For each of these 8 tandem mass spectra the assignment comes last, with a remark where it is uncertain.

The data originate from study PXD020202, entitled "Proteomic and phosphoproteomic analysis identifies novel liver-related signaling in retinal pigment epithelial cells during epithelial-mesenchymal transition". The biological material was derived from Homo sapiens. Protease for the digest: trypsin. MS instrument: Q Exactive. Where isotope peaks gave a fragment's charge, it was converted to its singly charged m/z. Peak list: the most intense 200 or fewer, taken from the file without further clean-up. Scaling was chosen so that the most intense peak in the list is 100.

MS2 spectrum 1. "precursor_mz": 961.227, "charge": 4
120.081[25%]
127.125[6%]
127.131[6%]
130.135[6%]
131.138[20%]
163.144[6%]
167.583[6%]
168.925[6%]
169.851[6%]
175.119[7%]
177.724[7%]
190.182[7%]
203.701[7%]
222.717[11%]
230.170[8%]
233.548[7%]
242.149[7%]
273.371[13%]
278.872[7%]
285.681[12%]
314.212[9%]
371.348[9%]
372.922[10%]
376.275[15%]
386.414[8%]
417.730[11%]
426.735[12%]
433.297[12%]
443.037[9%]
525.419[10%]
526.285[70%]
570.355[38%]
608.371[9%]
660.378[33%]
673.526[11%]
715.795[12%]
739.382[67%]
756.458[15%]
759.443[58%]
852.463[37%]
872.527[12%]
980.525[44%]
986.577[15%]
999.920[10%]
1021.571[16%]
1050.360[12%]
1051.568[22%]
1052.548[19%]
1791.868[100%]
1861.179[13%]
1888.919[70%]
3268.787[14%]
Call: (+229.16)-SYSATIQAFQQIAADEPPPEGC(+57.02)NSFFSVHGK(+229.16)
Posterior probability: 90%
Modified residues: a TMT 6/10/11-plex tag on the N-terminus, carbamidomethylation on C22 and a TMT 6/10/11-plex tag on K31; Elemental formula: C166[13C]8H259N41[15N]2O53S; Bond coverage: 10 of 30; Protein match: UDP-glucose:glycoprotein glucosyltransferase 1 (UGGT1, Q9NYU2); Protein positions: 126-156
Identified fragments: 1791.868 y14; 1888.919 y15; 739.382 b5; 980.525 b7; 570.355 y3; 852.463 b6; 120.081 imm F; 1051.568 b8; 131.138 reporter ion; 376.275 y1; 756.458 y5; 433.297 y2; 285.681 y3++; 230.170 whole tag; 242.149 int IQ; 130.135 reporter ion; 127.125 reporter ion; 127.131 reporter ion

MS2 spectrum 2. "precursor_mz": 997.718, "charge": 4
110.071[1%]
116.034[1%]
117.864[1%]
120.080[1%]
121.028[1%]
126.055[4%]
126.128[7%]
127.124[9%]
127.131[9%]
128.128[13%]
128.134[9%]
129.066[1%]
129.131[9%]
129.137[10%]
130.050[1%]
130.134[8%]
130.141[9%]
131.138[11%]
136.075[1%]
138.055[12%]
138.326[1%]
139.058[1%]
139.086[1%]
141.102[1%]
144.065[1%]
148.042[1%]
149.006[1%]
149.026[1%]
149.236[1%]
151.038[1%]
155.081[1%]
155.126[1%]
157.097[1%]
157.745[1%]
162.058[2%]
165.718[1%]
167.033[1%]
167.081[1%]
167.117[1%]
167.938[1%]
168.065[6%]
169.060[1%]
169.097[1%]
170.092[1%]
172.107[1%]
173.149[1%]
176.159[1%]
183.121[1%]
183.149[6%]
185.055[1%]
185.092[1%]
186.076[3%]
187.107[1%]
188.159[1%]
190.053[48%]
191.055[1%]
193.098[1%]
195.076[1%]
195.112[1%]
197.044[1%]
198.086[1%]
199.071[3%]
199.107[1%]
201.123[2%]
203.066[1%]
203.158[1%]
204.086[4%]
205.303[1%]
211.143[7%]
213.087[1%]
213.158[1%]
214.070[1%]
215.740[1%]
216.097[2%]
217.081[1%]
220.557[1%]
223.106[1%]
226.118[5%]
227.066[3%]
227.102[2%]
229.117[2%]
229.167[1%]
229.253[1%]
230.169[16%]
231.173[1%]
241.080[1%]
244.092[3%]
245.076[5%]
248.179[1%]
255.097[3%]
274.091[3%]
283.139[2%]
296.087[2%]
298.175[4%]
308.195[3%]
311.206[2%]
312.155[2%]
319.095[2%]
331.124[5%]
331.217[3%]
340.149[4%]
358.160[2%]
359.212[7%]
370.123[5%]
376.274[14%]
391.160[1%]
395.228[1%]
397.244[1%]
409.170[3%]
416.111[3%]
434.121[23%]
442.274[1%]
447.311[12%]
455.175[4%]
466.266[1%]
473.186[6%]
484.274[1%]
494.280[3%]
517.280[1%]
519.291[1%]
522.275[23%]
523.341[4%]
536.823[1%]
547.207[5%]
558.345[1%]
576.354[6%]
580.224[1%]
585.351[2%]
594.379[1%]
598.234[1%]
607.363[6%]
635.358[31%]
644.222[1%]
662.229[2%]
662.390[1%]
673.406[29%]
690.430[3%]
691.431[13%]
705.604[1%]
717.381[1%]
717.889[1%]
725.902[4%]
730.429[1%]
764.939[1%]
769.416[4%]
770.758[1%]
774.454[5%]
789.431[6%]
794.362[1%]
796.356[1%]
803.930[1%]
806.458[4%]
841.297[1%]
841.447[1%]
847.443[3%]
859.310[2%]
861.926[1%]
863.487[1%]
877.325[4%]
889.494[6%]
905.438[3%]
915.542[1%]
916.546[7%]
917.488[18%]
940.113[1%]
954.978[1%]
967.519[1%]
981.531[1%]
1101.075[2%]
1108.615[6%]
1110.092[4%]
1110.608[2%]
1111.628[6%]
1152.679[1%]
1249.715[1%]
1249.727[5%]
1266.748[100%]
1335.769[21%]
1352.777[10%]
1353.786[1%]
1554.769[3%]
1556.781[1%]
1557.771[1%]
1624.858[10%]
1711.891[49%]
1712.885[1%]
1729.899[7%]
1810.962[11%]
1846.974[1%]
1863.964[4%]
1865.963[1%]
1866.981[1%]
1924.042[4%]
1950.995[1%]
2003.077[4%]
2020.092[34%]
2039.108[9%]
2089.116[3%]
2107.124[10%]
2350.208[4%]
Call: (+229.16)-EYIPGQPPLS(+79.97)QSSDSS(+79.97)PTRNSEPAGLETPEAK(+229.16)
Posterior probability: 10%
Lower-ranked matches: (+229.16)-EYIPGQPPLSQSSDSS(+79.97)PTRNS(+79.97)EPAGLETPEAK(+229.16) - 10%; (+229.16)-EYIPGQPPLSQSSDS(+79.97)S(+79.97)PTRNSEPAGLETPEAK(+229.16) - 10%; (+229.16)-EYIPGQPPLSQSS(+79.97)DSS(+79.97)PTRNSEPAGLETPEAK(+229.16) - 10%; something unlisted - 60%
The site of the modification is ambiguous.
Identified fragments (best match): 635.358 b3; 673.406 y4; 522.275 b2; 917.488 b6; 230.169 whole tag; 376.274 y1; 128.128 reporter ion; 447.311 y2; 131.138 reporter ion; 129.137 reporter ion; 129.131 reporter ion; 127.124 reporter ion; 127.131 reporter ion; 128.134 reporter ion; 130.141 reporter ion; 130.134 reporter ion; 359.212 b1; 126.128 reporter ion; 889.494 a6; 789.431 b5; 607.363 a3; 576.354 y3; 331.124 int NSE; 226.118 int PAG; 774.454 y5; 494.280 a2; 308.195 int PPL; 1554.769 y13-NH3; 331.217 a1; 283.139 int PGQ; 136.075 imm Y; 231.173 whole tag iso1; 558.345 y3-H2O

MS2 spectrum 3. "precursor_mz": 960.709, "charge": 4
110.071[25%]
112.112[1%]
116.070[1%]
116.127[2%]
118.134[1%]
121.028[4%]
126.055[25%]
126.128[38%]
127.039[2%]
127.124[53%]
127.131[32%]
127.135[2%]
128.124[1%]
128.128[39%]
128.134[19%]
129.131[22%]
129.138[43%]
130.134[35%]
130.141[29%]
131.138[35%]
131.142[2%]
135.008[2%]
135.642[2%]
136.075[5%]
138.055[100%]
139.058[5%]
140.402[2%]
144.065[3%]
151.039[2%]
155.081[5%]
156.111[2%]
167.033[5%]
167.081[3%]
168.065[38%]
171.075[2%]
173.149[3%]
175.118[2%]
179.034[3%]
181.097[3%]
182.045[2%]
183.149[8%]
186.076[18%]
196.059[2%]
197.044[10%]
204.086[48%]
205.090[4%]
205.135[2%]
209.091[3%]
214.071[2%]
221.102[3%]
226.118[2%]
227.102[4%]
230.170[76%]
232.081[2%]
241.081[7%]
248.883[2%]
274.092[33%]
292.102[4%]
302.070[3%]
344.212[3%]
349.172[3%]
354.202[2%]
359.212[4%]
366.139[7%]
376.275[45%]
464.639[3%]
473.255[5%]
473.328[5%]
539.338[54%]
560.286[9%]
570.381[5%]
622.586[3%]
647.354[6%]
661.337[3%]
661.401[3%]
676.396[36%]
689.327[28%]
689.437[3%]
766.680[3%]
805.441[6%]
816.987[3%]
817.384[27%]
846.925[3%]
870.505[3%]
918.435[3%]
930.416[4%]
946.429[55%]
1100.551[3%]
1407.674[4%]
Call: (+229.16)-NESEQEPLLGDT(+79.97)PGSREWDILETEEHYK(+229.16)
Posterior probability: 40%
Lower-ranked matches: (+229.16)-NESEQEPLLGDTPGS(+79.97)REWDILETEEHYK(+229.16) - 25%; (+229.16)-NESEQEPLLGDTPGSREWDILET(+79.97)EEHYK(+229.16) - 25%
The site of the modification is ambiguous.
Protein match: Major facilitator superfamily domain-containing protein 8 (MFSD8, Q8NHS3); Protein positions: 6-33
Identified fragments (best match): 230.170 whole tag; 946.429 b6; 539.338 y2; 127.124 reporter ion; 376.275 y1; 129.138 reporter ion; 128.128 reporter ion; 126.128 reporter ion; 676.396 y3; 130.134 reporter ion; 131.138 reporter ion; 127.131 reporter ion; 130.141 reporter ion; 689.327 b4; 817.384 b5; 110.071 imm H; 129.131 reporter ion; 128.134 reporter ion; 560.286 b3; 805.441 y4; 136.075 imm Y; 473.255 b2; 1100.551 y16-H2O++; 918.435 a6; 344.212 b1; 661.337 a4; 127.135 reporter ion; 131.142 reporter ion; 128.124 reporter ion

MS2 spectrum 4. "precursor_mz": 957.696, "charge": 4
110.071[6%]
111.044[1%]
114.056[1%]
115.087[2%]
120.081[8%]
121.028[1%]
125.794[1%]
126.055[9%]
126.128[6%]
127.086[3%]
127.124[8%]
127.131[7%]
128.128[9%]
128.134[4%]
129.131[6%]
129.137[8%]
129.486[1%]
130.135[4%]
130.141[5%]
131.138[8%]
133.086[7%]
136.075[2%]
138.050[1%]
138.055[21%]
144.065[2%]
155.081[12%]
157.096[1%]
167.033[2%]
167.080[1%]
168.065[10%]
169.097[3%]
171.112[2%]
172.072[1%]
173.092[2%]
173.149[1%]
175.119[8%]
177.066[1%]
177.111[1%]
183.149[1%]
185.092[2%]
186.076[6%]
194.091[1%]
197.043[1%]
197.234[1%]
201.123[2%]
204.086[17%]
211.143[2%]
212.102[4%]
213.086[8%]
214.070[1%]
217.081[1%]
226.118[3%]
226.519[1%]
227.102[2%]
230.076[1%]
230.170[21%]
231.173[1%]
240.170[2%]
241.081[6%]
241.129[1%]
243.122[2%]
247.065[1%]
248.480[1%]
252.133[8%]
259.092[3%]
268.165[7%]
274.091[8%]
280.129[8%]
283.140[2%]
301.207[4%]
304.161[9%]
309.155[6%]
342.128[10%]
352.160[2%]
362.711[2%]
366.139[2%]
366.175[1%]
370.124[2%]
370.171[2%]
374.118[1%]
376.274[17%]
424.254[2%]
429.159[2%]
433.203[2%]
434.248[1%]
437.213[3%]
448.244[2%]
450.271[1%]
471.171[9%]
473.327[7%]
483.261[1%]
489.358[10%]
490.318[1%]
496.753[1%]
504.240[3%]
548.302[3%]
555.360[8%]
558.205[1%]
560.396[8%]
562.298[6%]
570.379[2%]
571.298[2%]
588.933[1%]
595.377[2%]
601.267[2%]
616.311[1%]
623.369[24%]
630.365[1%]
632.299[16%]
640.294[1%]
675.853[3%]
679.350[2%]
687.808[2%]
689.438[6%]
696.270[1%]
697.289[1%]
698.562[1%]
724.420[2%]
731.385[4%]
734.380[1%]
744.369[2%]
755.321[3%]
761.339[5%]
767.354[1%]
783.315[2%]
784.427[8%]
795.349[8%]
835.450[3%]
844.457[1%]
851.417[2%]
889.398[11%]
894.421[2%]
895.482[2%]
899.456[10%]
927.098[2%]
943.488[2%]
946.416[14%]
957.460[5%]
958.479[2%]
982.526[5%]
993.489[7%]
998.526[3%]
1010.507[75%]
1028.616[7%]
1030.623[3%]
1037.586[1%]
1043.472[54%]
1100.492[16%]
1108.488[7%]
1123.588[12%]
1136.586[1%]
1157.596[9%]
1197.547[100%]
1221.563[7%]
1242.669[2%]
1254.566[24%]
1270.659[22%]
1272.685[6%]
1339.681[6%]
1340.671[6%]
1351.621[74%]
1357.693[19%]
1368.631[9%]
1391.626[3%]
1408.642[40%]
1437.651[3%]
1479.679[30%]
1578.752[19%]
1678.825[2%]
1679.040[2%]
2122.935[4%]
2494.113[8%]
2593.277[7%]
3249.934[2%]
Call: (+42.01)-AS(+79.97)PSK(+229.16)GNDLFSPDEEGPAVVAGPGPGPGGAEGAAEER
Posterior probability: 90%
Lower-ranked matches: (+42.01)-ASPS(+79.97)K(+229.16)GNDLFSPDEEGPAVVAGPGPGPGGAEGAAEER - 10%
The site of the modification is ambiguous.
Modified residues: acetylation on the N-terminus, phosphorylation on S2 and a TMT 6/10/11-plex tag on K5; Elemental formula: C157[13C]4H249N43[15N]O62P; Bond coverage: 20 of 36; Protein match: Homeobox protein MSX-2 (MSX2, P35548); Protein positions: 2-38
Identified fragments (best match): 1197.547 y13; 1010.507 b8-H3PO4; 1351.621 y15; 1043.472 y11; 1408.642 y16; 1479.679 y17; 1254.566 y14; 1270.659 b10-H3PO4; 230.170 whole tag; 1357.693 b11-H3PO4; 1578.752 y18; 632.299 y6; 1100.492 y12; 946.416 y10; 155.081 int GP; 1123.588 b9-H3PO4; 889.398 y9; 342.128 int PDE; 471.171 int PDEE; 128.128 reporter ion; 1368.631 b10; 304.161 y2; 131.138 reporter ion; 120.081 imm F; 129.137 reporter ion; 280.129 b3-H3PO4; 252.133 int PGP; 127.124 reporter ion; 175.119 y1; 213.086 int PD; 127.131 reporter ion; 1221.563 b9; 268.165 int PAV; 1108.488 b8; 309.155 int GPGP; 562.298 b9-H3PO4++; 241.081 int EE-H2O; 126.128 reporter ion; 129.131 reporter ion; 761.339 y7; 130.141 reporter ion; 128.134 reporter ion; 130.135 reporter ion; 212.102 int GPG; 504.240 y4; 226.118 int GPA; 1391.626 y16-NH3; 127.086 int GP-CO; 259.092 int EE; 169.097 int PA; 1437.651 b11-H2O; 437.213 int PGPGGA; 895.482 b7-H3PO4; 679.350 b11-H3PO4++; 429.159 int SPDE; 185.092 int PS; 724.420 b5-H3PO4; 362.711 b5-H3PO4++; 283.140 int AGPG; 448.244 b7-H3PO4++; 171.112 int AV; 433.203 y3; 366.175 int PGPGG; 231.173 whole tag iso1; 374.118 int DEE; 114.056 b1; 230.076 int ND; 167.080 int PS-H2O; 157.096 int PS-CO; 172.072 int GN

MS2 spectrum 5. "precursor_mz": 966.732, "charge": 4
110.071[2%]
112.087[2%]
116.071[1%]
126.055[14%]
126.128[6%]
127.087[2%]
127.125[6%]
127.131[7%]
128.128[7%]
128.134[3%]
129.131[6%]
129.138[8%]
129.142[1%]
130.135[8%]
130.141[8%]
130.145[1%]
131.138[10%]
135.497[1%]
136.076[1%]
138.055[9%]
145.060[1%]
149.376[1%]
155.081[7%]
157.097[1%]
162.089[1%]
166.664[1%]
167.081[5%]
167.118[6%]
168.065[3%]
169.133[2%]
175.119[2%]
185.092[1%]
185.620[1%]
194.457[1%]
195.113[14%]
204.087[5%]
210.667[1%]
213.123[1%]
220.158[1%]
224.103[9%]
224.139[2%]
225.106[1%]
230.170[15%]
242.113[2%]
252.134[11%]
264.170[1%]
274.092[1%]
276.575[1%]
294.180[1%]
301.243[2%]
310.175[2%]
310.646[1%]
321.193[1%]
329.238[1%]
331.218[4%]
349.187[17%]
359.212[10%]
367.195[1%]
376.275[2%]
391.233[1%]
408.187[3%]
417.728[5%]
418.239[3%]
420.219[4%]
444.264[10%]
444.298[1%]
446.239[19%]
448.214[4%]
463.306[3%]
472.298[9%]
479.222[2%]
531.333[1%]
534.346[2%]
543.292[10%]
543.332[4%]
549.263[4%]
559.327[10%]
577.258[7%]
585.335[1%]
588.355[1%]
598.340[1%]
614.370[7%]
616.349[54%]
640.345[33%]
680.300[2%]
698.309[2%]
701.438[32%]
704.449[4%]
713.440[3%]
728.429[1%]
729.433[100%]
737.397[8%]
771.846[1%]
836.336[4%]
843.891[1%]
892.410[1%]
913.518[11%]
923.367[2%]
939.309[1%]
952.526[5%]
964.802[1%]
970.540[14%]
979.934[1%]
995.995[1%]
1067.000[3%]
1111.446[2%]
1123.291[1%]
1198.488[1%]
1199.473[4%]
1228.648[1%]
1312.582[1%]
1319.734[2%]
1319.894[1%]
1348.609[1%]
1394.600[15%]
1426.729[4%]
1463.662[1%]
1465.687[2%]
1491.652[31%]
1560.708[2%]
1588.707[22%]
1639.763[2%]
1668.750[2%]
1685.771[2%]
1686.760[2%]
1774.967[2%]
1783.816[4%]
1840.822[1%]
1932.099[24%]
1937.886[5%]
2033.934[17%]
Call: (+229.16)-TAVIDHHNYDIS(+79.97)DLGQHT(+79.97)LIVADTENLLK(+229.16)
Posterior probability: 15%
Lower-ranked matches: (+229.16)-TAVIDHHNY(+79.97)DIS(+79.97)DLGQHTLIVADTENLLK(+229.16) - 10%; (+229.16)-TAVIDHHNY(+79.97)DISDLGQHT(+79.97)LIVADTENLLK(+229.16) - 10%; (+229.16)-TAVIDHHNYDIS(+79.97)DLGQHTLIVADT(+79.97)ENLLK(+229.16) - 10%; something unlisted - 55%
The site of the modification is ambiguous.
Identified fragments (best match): 729.433 b5; 701.438 a5; 230.170 whole tag; 131.138 reporter ion; 130.141 reporter ion; 130.135 reporter ion; 129.138 reporter ion; 127.131 reporter ion; 128.128 reporter ion; 127.125 reporter ion; 126.128 reporter ion; 129.131 reporter ion; 331.218 b1; 128.134 reporter ion; 408.187 int T(+79.97)LI; 376.275 y1; 110.071 imm H; 995.995 b16-H3PO4++; 130.145 reporter ion; 136.076 imm Y; 129.142 reporter ion

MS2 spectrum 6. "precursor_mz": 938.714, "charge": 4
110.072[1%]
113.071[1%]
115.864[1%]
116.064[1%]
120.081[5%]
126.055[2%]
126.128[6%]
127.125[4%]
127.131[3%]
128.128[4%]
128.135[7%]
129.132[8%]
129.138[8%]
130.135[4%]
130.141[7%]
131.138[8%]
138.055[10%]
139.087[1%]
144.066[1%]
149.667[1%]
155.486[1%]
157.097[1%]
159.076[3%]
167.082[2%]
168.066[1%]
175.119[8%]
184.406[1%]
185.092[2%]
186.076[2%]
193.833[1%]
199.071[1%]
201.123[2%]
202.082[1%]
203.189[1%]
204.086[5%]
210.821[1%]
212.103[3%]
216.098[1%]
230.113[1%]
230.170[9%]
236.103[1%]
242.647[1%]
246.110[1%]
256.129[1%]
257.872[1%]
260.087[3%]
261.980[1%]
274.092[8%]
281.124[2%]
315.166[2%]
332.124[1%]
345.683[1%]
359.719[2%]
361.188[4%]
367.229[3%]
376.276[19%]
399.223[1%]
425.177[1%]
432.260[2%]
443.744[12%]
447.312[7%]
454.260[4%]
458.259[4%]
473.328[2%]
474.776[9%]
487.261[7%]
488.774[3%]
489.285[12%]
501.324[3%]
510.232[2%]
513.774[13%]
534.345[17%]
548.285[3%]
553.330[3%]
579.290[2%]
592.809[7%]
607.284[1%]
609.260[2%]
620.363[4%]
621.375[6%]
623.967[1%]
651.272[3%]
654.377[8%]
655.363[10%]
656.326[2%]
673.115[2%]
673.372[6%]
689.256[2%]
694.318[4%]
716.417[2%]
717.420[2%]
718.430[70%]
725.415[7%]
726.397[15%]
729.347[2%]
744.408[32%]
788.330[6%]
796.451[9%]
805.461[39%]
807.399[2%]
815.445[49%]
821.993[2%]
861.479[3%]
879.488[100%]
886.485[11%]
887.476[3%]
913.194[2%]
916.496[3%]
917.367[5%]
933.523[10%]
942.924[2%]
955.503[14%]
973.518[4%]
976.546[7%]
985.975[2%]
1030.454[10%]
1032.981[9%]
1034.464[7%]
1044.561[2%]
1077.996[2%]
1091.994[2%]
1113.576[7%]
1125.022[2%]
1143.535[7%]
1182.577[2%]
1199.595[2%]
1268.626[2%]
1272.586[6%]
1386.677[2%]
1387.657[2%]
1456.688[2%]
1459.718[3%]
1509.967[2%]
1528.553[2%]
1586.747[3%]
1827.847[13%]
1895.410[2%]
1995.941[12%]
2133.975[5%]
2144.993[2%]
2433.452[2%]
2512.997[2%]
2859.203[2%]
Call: (+229.16)-HSVTAAT(+79.97)PPPS(+79.97)PTSGESGDLLSNLLQSPSSAK(+229.16)
Posterior probability: 65%
Lower-ranked matches: (+229.16)-HSVTAAT(+79.97)PPPSPTSGES(+79.97)GDLLSNLLQSPSSAK(+229.16) - 15%; (+229.16)-HSVTAAT(+79.97)PPPSPTS(+79.97)GESGDLLSNLLQSPSSAK(+229.16) - 10%; (+229.16)-HSVTAAT(+79.97)PPPSPT(+79.97)SGESGDLLSNLLQSPSSAK(+229.16) - 5%
The site of the modification is ambiguous.
Protein match: Exportin-6 (XPO6, Q96QU8); Protein positions: 198-229
Identified fragments (best match): 879.488 b7-H3PO4; 718.430 y5; 805.461 y6; 376.276 y1; 534.345 y3; 933.523 y7; 230.170 whole tag; 796.451 b6; 131.138 reporter ion; 129.138 reporter ion; 654.377 b4; 129.132 reporter ion; 1034.464 b19-H3PO4++; 447.312 y2; 976.546 b8-H3PO4; 130.141 reporter ion; 128.135 reporter ion; 725.415 b5; 621.375 y4; 126.128 reporter ion; 130.135 reporter ion; 127.125 reporter ion; 458.259 y7-H2O++; 128.128 reporter ion; 454.260 b2; 127.131 reporter ion; 367.229 b1; 553.330 b3; 159.076 int SA; 916.496 y7-NH3; 260.087 int SGD; 488.774 b8-H3PO4++; 359.719 y5++; 185.092 int SP; 315.166 int LSN; 201.123 int VT; 167.082 int SP-H2O; 1268.626 b10; 399.223 int GDLL; 202.082 int SN; 216.098 int QS; 246.110 int TSG; 157.097 int SP-CO; 110.072 imm H

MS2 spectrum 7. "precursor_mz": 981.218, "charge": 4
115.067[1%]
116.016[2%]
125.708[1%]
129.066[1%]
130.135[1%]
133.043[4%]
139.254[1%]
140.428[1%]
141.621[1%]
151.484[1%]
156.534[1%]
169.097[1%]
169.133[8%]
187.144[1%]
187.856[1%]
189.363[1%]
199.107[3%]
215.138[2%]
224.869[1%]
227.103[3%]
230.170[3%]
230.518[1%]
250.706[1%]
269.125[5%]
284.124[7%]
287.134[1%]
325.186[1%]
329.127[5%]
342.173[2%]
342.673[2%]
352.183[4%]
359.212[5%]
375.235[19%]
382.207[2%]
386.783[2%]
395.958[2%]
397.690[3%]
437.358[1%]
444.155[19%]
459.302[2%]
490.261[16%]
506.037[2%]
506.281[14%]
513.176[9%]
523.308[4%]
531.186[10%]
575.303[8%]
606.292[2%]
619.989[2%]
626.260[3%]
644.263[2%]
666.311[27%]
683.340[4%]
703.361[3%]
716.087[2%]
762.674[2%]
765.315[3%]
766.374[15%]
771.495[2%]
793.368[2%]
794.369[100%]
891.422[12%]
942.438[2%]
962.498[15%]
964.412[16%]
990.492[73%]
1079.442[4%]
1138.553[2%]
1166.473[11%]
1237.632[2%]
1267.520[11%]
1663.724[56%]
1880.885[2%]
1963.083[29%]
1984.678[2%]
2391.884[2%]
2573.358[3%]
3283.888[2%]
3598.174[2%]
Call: (+229.16)-EFC(+57.02)QPVPAC(+57.02)DSILGQTLLPEGLTSDAQC(+57.02)DDSLR
Posterior probability: 90%
Modified residues: a TMT 6/10/11-plex tag on the N-terminus, carbamidomethylation on C3, carbamidomethylation on C9 and carbamidomethylation on C28; Elemental formula: C162[13C]4H266N43[15N]O59S3; Bond coverage: 14 of 32; Protein match: Alpha-tocopherol transfer protein-like (TTPAL, Q9BTX7); Protein positions: 300-332
Identified fragments: 794.369 b4; 990.492 b6; 1663.724 y15; 666.311 b3; 375.235 y3; 444.155 int PAC(+57.02)D; 964.412 y8; 490.261 y4; 962.498 a6; 766.374 a4; 506.281 b2; 891.422 b5; 1267.520 y11; 1166.473 y10; 531.186 int PAC(+57.02)DS; 284.124 int PEG; 359.212 b1; 269.125 int GQT-H2O; 329.127 int PAC(+57.02); 1079.442 y9; 133.043 imm C(cam); 199.107 int PE-CO; 227.103 int PE; 230.170 whole tag; 765.315 y6; 215.138 int TL; 187.144 int TL-CO; 287.134 int GQT; 169.097 int PA; 325.186 int QPV; 130.135 reporter ion

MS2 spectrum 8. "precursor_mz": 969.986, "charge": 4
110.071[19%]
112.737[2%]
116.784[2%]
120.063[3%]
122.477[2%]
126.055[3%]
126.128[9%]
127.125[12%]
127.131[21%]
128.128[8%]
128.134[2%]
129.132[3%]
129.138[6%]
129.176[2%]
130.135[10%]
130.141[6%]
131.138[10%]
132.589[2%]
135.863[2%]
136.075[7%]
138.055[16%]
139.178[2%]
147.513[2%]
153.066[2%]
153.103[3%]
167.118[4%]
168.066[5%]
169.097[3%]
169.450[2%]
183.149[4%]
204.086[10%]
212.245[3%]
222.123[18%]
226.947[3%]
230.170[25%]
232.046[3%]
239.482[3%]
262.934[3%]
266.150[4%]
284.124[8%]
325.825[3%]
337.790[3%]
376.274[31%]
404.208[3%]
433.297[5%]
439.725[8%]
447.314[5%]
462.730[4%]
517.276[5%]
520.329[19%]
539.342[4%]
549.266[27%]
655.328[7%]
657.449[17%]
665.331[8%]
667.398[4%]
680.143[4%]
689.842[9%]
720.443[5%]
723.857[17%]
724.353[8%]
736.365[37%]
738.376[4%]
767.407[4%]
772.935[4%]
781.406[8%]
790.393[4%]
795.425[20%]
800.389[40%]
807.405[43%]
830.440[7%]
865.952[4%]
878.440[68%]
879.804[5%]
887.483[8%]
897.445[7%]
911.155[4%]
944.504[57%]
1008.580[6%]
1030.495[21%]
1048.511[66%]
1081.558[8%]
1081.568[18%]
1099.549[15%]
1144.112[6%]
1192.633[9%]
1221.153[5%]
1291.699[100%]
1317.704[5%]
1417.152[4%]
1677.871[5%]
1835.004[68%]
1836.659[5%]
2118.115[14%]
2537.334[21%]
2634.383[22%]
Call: (+229.16)-SSSSSAAAST(+79.97)PPPGPPAPADPLGYLPLHGGYQYK(+229.16)
Posterior probability: 75%
Lower-ranked matches: (+229.16)-SSSSSAAAS(+79.97)TPPPGPPAPADPLGYLPLHGGYQYK(+229.16) - 10%
The site of the modification is ambiguous.
Protein match: Putative RNA-binding protein 15B (RBM15B, Q8NDT2); Protein positions: 229-262
Identified fragments (best match): 1291.699 y9; 878.440 b8; 1835.004 y14; 1048.511 b10-H3PO4; 944.504 y6; 807.405 b7; 736.365 b6; 376.274 y1; 549.266 int PPAPAD; 230.170 whole tag; 2634.383 y23; 2537.334 y22; 127.131 reporter ion; 110.071 imm H; 2118.115 y17; 127.125 reporter ion; 131.138 reporter ion; 130.135 reporter ion; 126.128 reporter ion; 128.128 reporter ion; 887.483 y5; 665.331 b5; 1081.558 y7; 284.124 int PAD; 136.075 imm Y; 130.141 reporter ion; 129.138 reporter ion; 1317.704 y23++; 517.276 int PPGPPA; 539.342 y2; 266.150 int PPA; 911.155 y24+++; 667.398 y3; 169.097 int PA; 129.132 reporter ion; 128.134 reporter ion